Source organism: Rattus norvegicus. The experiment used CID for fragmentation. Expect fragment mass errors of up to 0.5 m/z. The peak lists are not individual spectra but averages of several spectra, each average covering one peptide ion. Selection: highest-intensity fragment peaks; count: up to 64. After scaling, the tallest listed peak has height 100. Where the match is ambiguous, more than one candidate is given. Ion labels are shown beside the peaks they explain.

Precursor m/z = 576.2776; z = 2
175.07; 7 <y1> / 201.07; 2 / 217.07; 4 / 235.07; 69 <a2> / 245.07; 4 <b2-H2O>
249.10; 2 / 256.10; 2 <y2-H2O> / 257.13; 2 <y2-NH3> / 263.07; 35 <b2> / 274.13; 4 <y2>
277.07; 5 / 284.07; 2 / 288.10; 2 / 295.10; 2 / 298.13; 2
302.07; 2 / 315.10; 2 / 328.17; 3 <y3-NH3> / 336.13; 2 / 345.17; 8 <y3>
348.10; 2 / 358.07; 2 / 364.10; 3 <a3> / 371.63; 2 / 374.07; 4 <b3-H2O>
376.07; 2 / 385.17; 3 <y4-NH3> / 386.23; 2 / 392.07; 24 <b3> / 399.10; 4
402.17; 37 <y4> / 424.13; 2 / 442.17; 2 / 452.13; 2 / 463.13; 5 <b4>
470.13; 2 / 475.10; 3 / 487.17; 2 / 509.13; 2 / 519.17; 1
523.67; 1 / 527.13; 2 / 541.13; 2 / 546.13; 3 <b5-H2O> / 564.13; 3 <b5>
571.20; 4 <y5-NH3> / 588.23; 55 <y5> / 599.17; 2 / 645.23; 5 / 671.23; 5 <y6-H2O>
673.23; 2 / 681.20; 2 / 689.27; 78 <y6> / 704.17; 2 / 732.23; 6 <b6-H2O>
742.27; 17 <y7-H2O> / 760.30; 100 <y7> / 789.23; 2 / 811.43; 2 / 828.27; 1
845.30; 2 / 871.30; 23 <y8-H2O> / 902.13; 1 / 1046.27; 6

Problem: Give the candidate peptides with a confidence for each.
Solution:
  DFEATWGAVR (secure, 99%)

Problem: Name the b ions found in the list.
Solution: b2, b3, b4 and b5.

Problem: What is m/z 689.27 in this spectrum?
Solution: What appears at m/z 689.27 is y6, namely the last 6 residues (TWGAVR), charge 1+.